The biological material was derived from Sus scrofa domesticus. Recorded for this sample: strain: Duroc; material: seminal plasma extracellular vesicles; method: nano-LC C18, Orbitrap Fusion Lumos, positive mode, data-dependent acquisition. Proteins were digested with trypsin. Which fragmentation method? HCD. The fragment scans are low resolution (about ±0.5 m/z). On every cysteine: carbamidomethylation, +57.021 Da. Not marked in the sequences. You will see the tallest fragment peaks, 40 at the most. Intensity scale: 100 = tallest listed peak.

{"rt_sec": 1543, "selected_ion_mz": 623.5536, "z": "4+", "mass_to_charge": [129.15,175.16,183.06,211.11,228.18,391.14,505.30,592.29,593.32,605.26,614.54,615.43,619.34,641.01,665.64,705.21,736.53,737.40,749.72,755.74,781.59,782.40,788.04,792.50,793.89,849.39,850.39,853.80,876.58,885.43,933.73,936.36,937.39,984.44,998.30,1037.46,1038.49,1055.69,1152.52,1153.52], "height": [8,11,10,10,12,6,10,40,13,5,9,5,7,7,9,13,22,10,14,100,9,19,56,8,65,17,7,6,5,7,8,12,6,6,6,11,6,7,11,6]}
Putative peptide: INGPDECGRVIKDTSGSISNTDR
Reliability: 99%
Molecular formula: C99H167N33O40S; Error: +3.4 ppm; Matched intensity: 58%; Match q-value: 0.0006
Ion assignments: y1 = 175.16, y3 = 391.14, y4 = 505.30, y5 = 592.29, y7 = 792.50, y8 = 849.39, y9 = 936.36, y10 = 1037.46, y11 = 1152.52, y12^2 = 641.01, y16^2 = 853.80, y17^2 = 933.73, y18^2 = 998.30, y18^3 = 665.64, y19^2 = 1055.69, y20^3 = 736.53, y21^3 = 755.74, b2 = 228.18, b2-17 = 211.11, parent-18^4 = 619.34, y5 M+1 = 593.32, y9 M+1 = 937.39, y10 M+1 = 1038.49, y11 M+1 = 1153.52